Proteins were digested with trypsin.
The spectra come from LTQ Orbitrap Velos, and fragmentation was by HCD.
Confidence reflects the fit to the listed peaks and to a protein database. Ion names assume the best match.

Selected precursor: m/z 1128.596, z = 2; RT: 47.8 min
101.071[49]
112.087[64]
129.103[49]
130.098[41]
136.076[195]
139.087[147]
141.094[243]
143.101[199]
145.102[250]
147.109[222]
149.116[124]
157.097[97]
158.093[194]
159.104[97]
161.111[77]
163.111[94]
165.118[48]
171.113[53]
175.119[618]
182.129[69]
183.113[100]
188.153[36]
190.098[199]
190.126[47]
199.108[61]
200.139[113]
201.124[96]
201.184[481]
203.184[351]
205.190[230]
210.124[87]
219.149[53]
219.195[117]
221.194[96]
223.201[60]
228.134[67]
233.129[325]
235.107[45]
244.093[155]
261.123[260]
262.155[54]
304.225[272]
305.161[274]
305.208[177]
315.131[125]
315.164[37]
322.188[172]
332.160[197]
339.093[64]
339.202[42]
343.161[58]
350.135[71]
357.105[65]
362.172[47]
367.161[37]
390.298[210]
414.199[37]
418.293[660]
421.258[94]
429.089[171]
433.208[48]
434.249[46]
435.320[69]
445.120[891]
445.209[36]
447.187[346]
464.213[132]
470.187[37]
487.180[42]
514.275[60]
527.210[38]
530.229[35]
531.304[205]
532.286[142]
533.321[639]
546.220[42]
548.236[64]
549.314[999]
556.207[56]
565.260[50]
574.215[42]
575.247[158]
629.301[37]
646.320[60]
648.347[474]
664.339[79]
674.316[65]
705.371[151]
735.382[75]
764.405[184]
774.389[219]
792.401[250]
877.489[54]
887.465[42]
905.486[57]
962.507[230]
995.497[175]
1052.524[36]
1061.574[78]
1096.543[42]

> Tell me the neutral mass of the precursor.
Evaluating 2 × (m/z − 1.00728) gives 2255.177 Da.

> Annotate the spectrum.
175.119 → y1
322.188 → y2
421.258 → y3
549.314 → y4
664.339 → y5
735.382 → y6
995.497 → y8
1096.543 → y9
418.293 → b1
533.321 → b2
648.347 → b3
705.371 → b4
792.401 → b5
905.486 → b6
962.507 → b7
1061.574 → b8
158.093 → y1-17
305.161 → y2-17
531.304 → y4-18
532.286 → y4-17
646.320 → y5-18
774.389 → b5-18
887.465 → b6-18
390.298 → a1
764.405 → a5
877.489 → a6
129.103 → internal GV-28
157.097 → internal GV
171.113 → internal IG
183.113 → internal SI-18
199.108 → internal TP
200.139 → internal QV-28
201.124 → internal SI
228.134 → internal QV
233.129 → internal PY-28
235.107 → internal YA
244.093 → internal DQ
261.123 → internal PY
315.131 → internal ADQ
315.164 → internal GSIG
332.160 → internal PYA
343.161 → internal DQV
350.135 → internal YAD
362.172 → internal TPY
414.199 → internal ADQV
433.208 → internal TPYA
447.187 → internal PYAD
575.247 → internal PYADQ
674.316 → internal PYADQV
101.071 → immonium Q
112.087 → immonium R-17
136.076 → immonium Y
305.208 → tag ion

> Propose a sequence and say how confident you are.
[iTRAQ8plex]-LDDGSIGVVTPYADQVFR
Chance of being right: 0.99

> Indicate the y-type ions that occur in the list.
y1, y2, y3, y4, y5, y6, y8 and y9.

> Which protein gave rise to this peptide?
Helicase with zinc finger (Helz, A0A8I6AMR5, Rattus norvegicus), residues 962 to 979 (other genes whose proteins hold it: 1).

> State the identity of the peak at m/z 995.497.
m/z 995.497 = y8; the last 8 residues (PYADQVFR), charge 1+.

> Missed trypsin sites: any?
None.